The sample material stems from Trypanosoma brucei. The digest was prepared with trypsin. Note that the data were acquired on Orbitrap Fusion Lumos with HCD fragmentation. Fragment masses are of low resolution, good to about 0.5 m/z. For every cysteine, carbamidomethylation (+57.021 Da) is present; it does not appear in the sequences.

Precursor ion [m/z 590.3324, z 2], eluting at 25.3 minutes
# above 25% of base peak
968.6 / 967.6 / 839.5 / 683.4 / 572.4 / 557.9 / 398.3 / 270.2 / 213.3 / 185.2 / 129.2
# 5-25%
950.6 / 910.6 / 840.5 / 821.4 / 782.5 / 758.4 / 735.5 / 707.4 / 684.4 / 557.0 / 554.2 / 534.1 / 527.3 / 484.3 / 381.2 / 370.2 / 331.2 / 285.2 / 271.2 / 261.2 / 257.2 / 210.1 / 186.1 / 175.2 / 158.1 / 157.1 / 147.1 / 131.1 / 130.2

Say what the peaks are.
129.2 (y(1)-H2O), 147.1 (y(1)), 185.2 (a(2)), 213.3 (b(2)), 261.2 (y(2)), 270.2 (b(3)), 370.2 (a(5)), 381.2 (y(3)-NH3 or b(5)-NH3), 398.3 (y(3) or b(5)), 484.3 (y(10)++), 527.3 (y(4)), 534.1 (y(11)++), 554.2 (b(7)), 683.4 (y(6)), 684.4 (y(6) iso1), 782.5 (b(9) or y(7)), 839.5 (y(8)), 840.5 (y(8) iso1), 910.6 (y(9)), 950.6 (y(10)-NH3), 967.6 (y(10)), 968.6 (y(10) iso1)

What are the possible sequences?
LVGAGVGVEHNK [0.99]

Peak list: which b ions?
b2, b3 and b7.

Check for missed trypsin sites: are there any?
Count: 0.